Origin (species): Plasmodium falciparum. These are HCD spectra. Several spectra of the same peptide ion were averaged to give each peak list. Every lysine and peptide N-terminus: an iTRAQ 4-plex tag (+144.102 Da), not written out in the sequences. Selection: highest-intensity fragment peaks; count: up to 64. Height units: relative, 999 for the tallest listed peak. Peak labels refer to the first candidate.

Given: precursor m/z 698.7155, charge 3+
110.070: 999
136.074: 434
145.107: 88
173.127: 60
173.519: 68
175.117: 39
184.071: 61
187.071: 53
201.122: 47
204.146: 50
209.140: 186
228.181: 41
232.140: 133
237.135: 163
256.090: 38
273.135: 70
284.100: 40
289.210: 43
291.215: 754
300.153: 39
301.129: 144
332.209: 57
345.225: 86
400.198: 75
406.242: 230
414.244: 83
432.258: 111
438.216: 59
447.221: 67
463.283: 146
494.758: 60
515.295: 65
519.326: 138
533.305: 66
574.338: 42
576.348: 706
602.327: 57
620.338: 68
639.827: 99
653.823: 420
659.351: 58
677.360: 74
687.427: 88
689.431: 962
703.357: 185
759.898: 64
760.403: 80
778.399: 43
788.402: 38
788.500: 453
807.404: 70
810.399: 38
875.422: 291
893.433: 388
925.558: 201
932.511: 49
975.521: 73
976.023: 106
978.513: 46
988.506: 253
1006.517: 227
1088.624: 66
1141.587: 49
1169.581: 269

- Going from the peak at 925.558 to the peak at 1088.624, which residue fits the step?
  It works out to 163.066, which fits tyrosine (Y) (residue mass 163.063).

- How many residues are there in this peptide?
  The peptide has 17 residues.

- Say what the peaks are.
  110.070  imm H
136.074  imm Y
145.107  tag ion
173.127  internal LS-CO
187.071  internal GE
201.122  internal LS
204.146  a1
209.140  internal HV-CO
232.140  b1
237.135  internal HV
273.135  internal YH-CO
291.215  y1
301.129  internal YH
345.225  b2
400.198  internal YHV
406.242  y2
414.244  b3-H2O
432.258  b3
463.283  y7++
515.295  b4-H2O
519.326  y3
533.305  b4
576.348  y4
602.327  b5-H2O
620.338  b5
653.823  b11++
659.351  b6-H2O
677.360  b6
689.431  y5
703.357  b12++
759.898  b13++
760.403  b13++ isotope
788.500  y6
875.422  b8-H2O
893.433  b8
925.558  y7
978.513  a9
988.506  b9-H2O
1006.517  b9
1088.624  y8
1141.587  a10
1169.581  b10

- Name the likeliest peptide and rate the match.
  SLSTSGESLYHVLGLDK [0.99]